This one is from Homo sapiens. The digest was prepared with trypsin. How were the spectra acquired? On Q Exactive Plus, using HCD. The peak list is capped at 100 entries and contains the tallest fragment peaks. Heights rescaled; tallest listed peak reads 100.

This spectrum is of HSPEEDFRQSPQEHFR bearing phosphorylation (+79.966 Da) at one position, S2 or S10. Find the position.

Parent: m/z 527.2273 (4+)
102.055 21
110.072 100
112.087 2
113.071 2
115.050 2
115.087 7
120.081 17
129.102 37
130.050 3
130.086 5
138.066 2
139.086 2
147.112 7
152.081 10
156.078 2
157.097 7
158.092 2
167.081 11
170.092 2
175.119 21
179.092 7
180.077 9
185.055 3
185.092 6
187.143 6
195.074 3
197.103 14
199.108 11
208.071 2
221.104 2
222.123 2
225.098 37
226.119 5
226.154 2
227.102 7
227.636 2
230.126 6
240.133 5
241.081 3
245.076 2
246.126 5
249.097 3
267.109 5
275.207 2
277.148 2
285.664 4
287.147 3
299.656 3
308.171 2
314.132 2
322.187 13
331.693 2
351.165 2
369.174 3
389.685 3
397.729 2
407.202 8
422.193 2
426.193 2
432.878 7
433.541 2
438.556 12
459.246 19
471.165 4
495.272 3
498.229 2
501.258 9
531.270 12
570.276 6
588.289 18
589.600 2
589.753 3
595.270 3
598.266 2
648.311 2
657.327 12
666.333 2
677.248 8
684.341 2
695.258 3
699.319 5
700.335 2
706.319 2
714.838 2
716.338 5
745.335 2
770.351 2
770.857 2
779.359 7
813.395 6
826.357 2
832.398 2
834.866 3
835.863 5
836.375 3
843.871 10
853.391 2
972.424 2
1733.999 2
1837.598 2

When tested against b2 at 225.098, y9+++ at 422.193 and b6 at 695.258, the placement at S10 holds and the placement at S2 does not. The modified residue is S10: HSPEEDFRQS[+79.9663]PQEHFR.

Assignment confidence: 0.99
What each peak is:
110.072 Imm-H
225.098 b2
175.119 y1
102.055 Imm-E
459.246 y3
588.289 y4
120.081 Imm-F
197.103 a2
322.187 y2
657.327 y10-H3PO4++
199.108 internal PE-CO
167.081 internal SP-H2O
843.871 b14-H3PO4++
407.202 y6++
677.248 b6-H2O
157.097 internal SP-CO
227.102 internal PE
779.359 y12-H3PO4++
185.092 internal SP
813.395 y6
570.276 y4-H2O
230.126 y3++
716.338 y5
226.119 internal PQ
699.319 y5-NH3
267.109 internal EH
249.097 internal EH-H2O
695.258 b6
158.092 y1-NH3
245.076 internal ED
714.838 y11-H3PO4++
422.193 y9+++
112.087 Imm-R-NH3
706.319 y10++
314.132 internal SPE
598.266 b10-H3PO4++